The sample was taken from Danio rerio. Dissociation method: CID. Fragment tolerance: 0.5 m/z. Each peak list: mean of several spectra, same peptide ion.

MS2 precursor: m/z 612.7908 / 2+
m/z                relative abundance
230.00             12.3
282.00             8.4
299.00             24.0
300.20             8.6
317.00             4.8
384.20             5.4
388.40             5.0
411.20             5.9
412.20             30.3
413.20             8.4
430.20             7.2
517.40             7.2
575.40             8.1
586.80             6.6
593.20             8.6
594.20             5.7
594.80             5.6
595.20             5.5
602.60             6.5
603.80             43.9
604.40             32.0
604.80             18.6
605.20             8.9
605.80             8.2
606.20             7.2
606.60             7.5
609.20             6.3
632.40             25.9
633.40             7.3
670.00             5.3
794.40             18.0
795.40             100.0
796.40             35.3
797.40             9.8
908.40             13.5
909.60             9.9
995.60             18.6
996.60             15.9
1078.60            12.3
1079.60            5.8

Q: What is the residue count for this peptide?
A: A total of 10 residues.

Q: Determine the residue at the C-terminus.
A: Lysine (K)

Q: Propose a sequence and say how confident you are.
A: NDSIYDELQK
Match confidence: secure

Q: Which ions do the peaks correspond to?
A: 388.40 = y3, 517.40 = y4, 632.40 = y5, 795.40 = y6, 908.40 = y7, 995.60 = y8, 230.00 = b2, 430.20 = b4, 593.20 = b5, 1078.60 = b9, 299.00 = b3-H2O, 412.20 = b4-H2O, 575.40 = b5-H2O, 603.80 = p-H2O++, 633.40 = y5 isotope, 796.40 = y6 isotope, 909.60 = y7 isotope, 1079.60 = b9 isotope

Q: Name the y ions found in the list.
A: y3, y4, y5, y6, y7 and y8.

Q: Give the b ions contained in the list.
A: b2, b4, b5 and b9.

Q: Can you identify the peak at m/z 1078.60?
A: Peak at m/z 1078.60, assigned b9: the first 9 residues (NDSIYDELQ), charge 1+.